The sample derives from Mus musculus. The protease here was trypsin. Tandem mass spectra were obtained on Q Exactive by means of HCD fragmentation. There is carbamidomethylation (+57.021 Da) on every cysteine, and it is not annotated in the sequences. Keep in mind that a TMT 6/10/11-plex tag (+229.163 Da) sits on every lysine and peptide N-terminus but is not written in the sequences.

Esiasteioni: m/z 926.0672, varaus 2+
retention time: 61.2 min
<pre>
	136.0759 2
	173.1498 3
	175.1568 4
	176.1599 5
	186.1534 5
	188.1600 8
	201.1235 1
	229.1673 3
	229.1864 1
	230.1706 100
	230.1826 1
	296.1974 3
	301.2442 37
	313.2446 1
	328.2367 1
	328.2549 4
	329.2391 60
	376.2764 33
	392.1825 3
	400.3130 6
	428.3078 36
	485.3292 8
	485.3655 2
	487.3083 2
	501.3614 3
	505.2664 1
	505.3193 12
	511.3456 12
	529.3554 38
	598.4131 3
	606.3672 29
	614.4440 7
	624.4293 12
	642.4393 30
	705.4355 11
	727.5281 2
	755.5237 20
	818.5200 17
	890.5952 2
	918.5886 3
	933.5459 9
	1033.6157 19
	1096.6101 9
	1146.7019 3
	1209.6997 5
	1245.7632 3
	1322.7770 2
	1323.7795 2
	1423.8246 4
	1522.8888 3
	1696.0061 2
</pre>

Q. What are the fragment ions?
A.
376.2764,y1 +K
505.3193,y2 +E
606.3672,y3 +T
705.4355,y4 +V
818.5200,y5 +L
933.5459,y6 +D
1096.6101,y7 +Y
1209.6997,y8 +L
1322.7770,y9 +L
1423.8246,y10 +T
1522.8888,y11 +V
329.2391,b1 +V
428.3078,b2 +V
529.3554,b3 +T
642.4393,b4 +L
755.5237,b5 +L
918.5886,b6 +Y
1033.6157,b7 +D
1146.7019,b8 +L
1245.7632,b9 +V
487.3083,y2-H2O
511.3456,b3-H2O
624.4293,b4-H2O
301.2442,a1
400.3130,a2
501.3614,a3
614.4440,a4
727.5281,a5
890.5952,a6
201.1235,internal-VT
392.1825,internal-LYD
505.2664,internal-LLYD
136.0759,imm(Y)
230.1706,tag ion
1323.7795,y9+i

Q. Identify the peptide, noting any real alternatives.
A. VVTLLYDLVTEK [0.99]

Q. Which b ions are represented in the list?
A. b1, b2, b3, b4, b5, b6, b7, b8 and b9.

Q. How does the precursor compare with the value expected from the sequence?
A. theoretical_mz=926.0658; error=+1.5 ppm.

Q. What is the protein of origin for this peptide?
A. Nucleotide exchange factor SIL1 (Sil1, Q9EPK6), residues 336 to 347.

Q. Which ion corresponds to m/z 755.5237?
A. At m/z 755.5237: b5, corresponding to the first 5 residues (VVTLL), charge 1+.